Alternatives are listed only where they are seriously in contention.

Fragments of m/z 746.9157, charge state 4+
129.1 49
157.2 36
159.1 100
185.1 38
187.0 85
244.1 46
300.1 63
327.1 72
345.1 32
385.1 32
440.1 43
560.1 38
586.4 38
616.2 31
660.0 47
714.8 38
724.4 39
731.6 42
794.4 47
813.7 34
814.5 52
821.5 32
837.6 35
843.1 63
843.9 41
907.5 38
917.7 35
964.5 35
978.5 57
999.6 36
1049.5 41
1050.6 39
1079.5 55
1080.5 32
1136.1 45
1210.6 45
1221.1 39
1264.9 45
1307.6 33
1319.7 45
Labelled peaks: 794.4 y(7), 907.5 y(8) +I, 978.5 y(9) +A, 1049.5 y(10) +A, 660.0 y(13)²⁺ +PTA, 724.4 y(14)²⁺ +E, 1136.1 y(21)²⁺, 1221.1 y(23)²⁺ +GL, 843.1 y(24)³⁺ +S, 187.0 b(2) +DA, 244.1 b(3) +G, 345.1 b(4) +T, 129.1 y(1)-H2O, 327.1 b(4)-H2O, 440.1 b(5)-H2O, 159.1 a(2)
Candidate peptides:
- DAGTISGLNVLRIINEPTAAAIAYGLDKK - 99%
Modifications: none | Elemental formula: C132H222N36O42 | Theoretical neutral mass: 2983.6342 Da | Error: -0.2 ppm | Cleavages seen: 12 of 28 | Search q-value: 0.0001 | Precursor neutral mass: 2983.634 Da | Residues whose order the peaks leave open: D1-A2, G7-L8, N9-N15, P17-A19, A23-K29

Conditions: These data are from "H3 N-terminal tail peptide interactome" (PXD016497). Species: Xenopus laevis. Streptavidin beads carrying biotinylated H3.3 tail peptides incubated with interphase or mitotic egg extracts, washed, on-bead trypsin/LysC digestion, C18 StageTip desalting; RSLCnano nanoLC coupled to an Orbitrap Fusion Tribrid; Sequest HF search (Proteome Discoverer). The sample: material: egg extract; extract: biotinylated H3.3 N-terminal tail peptide pull-down, streptavidin beads. The protein sample was treated with trypsin for digestion. How were the ions fragmented? By HCD. Fragments were measured at unit resolution, so match them within 0.5 m/z.